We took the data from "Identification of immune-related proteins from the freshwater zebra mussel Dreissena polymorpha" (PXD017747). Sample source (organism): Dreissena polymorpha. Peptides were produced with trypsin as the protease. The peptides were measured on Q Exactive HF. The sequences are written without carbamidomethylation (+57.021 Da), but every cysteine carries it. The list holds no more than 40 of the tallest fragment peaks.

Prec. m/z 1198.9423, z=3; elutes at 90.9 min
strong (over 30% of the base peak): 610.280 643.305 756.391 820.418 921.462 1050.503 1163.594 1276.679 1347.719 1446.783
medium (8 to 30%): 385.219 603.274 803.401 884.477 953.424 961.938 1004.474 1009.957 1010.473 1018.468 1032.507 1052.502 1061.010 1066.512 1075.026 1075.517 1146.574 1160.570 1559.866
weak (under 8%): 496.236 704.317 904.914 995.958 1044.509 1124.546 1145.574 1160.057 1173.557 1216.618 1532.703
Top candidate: not identified
Precursor neutral mass: 3593.805 Da